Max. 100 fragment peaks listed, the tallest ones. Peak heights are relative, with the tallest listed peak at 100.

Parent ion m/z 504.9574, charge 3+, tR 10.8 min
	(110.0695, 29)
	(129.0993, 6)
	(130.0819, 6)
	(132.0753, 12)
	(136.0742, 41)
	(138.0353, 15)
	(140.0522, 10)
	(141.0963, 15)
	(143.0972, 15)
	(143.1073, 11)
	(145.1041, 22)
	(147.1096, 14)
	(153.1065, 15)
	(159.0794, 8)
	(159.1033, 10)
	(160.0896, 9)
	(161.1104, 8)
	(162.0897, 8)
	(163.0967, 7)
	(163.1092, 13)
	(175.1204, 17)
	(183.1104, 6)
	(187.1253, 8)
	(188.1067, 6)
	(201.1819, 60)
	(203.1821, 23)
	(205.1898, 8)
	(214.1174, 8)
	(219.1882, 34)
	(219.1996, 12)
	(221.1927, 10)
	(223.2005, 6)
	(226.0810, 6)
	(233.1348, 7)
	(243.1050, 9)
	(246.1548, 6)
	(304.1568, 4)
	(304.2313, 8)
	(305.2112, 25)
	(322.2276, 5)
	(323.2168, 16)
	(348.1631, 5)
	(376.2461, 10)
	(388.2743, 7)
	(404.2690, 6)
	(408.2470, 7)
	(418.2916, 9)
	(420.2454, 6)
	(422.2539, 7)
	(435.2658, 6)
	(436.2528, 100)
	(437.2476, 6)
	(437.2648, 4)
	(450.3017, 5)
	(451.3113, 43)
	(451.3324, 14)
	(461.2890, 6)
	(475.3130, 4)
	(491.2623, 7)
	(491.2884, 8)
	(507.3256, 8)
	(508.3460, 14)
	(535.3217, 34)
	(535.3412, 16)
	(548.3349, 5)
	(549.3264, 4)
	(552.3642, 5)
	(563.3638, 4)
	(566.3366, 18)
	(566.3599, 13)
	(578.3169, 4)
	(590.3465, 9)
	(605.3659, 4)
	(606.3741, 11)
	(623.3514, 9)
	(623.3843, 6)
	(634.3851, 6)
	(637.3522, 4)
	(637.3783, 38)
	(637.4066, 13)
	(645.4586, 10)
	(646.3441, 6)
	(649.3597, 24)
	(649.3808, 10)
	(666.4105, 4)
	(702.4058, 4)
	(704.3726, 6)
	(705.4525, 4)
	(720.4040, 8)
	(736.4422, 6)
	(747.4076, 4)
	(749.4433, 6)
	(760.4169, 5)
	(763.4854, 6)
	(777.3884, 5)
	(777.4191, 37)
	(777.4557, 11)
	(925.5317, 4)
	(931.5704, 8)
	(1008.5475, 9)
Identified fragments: 451.31 is y1, 566.34 is y2, 637.38 is y3, 736.44 is y4, 436.25 is b1, 535.32 is b2, 649.36 is b3, 777.42 is b4, 548.33 is y2-H2O, 549.33 is y2-NH3, 507.33 is a2, 305.21 is whole tag
Sequence: (+304.21)-MVNQVADK(+304.21) (99%)
Mods: an iTRAQ 8-plex tag on the N-terminus and an iTRAQ 8-plex tag on K8 | Theoretical neutral mass: 1511.8591 Da | Explained intensity: 28% | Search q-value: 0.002 | Precursor neutral mass: 1511.850 Da | Order not shown by the fragments: none

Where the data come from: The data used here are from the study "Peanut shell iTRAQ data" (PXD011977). Organism(s): Arachis hypogaea. Recorded for this sample: run type: fraction series; material: shell; extract: high-pH reversed-phase peptide fraction; itraq channels: mixed treatment conditions. Cleavage enzyme: trypsin. Instrument used: TripleTOF 5600.